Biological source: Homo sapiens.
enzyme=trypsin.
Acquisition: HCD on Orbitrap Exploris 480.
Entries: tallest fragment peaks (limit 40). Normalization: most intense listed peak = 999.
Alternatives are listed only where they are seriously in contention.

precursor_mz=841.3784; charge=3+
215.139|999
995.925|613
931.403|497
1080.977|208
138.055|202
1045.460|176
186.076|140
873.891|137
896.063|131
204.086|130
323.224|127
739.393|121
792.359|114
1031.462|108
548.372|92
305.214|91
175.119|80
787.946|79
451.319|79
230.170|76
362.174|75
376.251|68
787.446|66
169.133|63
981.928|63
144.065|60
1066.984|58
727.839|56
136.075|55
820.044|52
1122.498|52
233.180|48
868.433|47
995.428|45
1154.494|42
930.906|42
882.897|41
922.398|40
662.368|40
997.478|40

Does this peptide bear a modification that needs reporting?
Yes, it has a TMTpro tag on the N-terminus and oxidation on M17.

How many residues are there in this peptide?
19 amino acid residues.

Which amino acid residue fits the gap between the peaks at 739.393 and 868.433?
The interval measures 129.040 and matches glutamate (E), residue mass 129.043.

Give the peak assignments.
y2 (215.139); b14++ (995.925); b13++ (931.403); b16++ (1080.977); b15++ (1045.460); b12++ (873.891); b4 (739.393); b11++ (792.359); intact tag (305.214); y3 (362.174); b1 (376.251); b10++ (727.839); imm. Y (136.075); precursor-CH4SO+++ (820.044); b5 (868.433); b17++ (1154.494); b13-H2O++ (922.398); b6 (997.478)

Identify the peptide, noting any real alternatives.
(+304.21)-ATFDEEEGRDEYDEVAM(+15.99)PV
Estimated confidence: near certain, 99%

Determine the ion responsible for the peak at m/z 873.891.
That's b12++ at m/z 873.891, in other words the first 12 residues (ATFDEEEGRDEY), charge 2+.

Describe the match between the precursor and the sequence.
m/z calculated: 841.3782. Resulting error: +0.3 ppm.

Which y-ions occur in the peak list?
y2 and y3.

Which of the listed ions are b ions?
b1, b4, b5, b6, b10, b11, b12, b13, b14, b15, b16 and b17.